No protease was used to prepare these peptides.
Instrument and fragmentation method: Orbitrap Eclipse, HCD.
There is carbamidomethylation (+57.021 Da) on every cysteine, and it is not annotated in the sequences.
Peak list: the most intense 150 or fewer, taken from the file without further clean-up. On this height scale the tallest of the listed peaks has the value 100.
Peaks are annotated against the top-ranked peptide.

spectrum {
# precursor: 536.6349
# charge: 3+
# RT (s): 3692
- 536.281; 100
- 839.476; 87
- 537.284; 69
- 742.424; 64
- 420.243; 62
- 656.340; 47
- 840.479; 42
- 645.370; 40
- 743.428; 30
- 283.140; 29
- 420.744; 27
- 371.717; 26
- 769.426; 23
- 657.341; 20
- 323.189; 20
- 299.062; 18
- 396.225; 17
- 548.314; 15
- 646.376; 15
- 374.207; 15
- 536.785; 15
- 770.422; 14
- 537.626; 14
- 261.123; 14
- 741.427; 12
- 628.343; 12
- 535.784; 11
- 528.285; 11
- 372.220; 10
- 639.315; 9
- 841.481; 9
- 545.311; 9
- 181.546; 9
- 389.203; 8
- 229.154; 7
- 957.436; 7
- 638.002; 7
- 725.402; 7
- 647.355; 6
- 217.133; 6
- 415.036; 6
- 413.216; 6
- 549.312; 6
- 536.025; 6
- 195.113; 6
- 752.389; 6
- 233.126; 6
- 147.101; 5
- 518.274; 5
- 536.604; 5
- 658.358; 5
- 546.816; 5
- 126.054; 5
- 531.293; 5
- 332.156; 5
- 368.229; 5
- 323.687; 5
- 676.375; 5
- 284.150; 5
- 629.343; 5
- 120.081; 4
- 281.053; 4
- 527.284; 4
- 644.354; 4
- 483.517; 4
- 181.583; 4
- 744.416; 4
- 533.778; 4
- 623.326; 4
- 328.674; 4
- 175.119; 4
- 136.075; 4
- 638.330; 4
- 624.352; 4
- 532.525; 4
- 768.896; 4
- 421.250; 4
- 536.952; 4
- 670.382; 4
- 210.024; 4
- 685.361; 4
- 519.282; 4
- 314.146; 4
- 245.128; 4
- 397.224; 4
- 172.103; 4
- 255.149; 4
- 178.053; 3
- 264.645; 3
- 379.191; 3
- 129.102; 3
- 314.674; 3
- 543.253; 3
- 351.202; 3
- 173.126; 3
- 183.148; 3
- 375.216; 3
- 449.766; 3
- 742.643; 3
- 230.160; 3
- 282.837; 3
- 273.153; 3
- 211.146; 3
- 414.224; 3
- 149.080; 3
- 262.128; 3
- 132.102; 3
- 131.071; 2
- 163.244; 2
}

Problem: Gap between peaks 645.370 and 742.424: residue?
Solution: They sit 97.054 apart, and that matches proline (P) (residue mass 97.053).

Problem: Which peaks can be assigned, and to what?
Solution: 175.119 -> y1 +R, 548.314 -> y4 +PLY, 645.370 -> y5 +P, 323.189 -> y5++, 742.424 -> y6 +P, 371.717 -> y6++, 839.476 -> y7 +P, 420.243 -> y7++, 261.123 -> b2 +PY, 374.207 -> b3 +L, 528.285 -> b5 +PG, 656.340 -> b6 +Q, 769.426 -> b7 +L, 531.293 -> y4-NH3, 628.343 -> y5-NH3, 314.674 -> y5-NH3++, 725.402 -> y6-NH3, 639.315 -> b6-NH3, 233.126 -> a2, 741.427 -> a7, 183.148 -> internal LP-CO, 195.113 -> internal PP, 211.146 -> internal LP, 283.140 -> internal PGQ, 396.225 -> internal LPGQ, 136.075 -> imm(Y), 262.128 -> b2 iso1, 372.220 -> y6++ iso1, 397.224 -> internal LPGQ iso1, 420.744 -> y7++ iso1, 421.250 -> y7++ iso2, 549.312 -> y4 iso1, 629.343 -> y5-NH3 iso1, 646.376 -> y5 iso1, 657.341 -> b6 iso1, 743.428 -> y6 iso1, 770.422 -> b7 iso1, 840.479 -> y7 iso1, 841.481 -> y7 iso2

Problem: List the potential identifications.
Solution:
1) PYLPGQLPPPPLYR (confident)

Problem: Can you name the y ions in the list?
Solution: y1, y4, y5, y6 and y7.

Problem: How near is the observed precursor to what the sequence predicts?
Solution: Calculation gives m/z 536.6363, hence an error of -2.7 ppm.